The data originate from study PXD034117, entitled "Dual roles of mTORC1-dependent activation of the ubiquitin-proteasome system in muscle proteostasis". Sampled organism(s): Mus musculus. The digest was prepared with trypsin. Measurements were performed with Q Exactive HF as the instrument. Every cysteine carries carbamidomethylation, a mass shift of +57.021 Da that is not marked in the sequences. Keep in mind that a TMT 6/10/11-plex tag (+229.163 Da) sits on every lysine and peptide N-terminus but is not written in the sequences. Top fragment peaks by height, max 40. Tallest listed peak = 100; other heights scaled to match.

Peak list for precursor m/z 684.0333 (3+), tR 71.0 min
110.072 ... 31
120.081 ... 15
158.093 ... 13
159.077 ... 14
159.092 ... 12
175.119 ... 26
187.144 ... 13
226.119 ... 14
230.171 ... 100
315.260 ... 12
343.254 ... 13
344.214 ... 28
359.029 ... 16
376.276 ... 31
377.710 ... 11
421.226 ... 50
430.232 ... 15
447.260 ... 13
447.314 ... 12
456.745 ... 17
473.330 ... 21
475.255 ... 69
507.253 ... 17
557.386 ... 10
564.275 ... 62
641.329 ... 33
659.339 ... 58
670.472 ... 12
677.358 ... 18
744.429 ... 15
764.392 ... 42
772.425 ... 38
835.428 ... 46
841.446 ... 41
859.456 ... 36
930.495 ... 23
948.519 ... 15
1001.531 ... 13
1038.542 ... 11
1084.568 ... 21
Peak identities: {"y1-NH3": 158.09, "internal SA": 159.08, "y1": 175.12, "cleaved tag": 230.17, "b1": 344.21, "a2": 447.26, "b2": 475.26, "y5": 507.25, "y6": 564.28, "b4-H2O": 641.33, "b4": 659.34, "y7": 677.36, "a5": 744.43, "y8": 764.39, "b5": 772.43, "y9": 835.43, "b6-H2O": 841.45, "b6": 859.46, "b7": 930.50, "y10": 948.52, "b8": 1001.53, "b9-H2O": 1084.57}
Best candidate: NMPSLSAATLASLGGTSSR
Match confidence: 99%
Modifications: only the fixed ones | Molecular formula: C82[13C]4H149N24[15N]O30S | Monoisotopic mass: 2049.0727 Da | Error: +2.6 ppm | Explained intensity: 70% | Bonds covered: 14 of 18 | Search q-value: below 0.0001 | Protein: Leucine-rich repeat flightless-interacting protein 1 (Lrrfip1, Q3UZ39) | Protein positions: 67-85 | Species: Mus musculus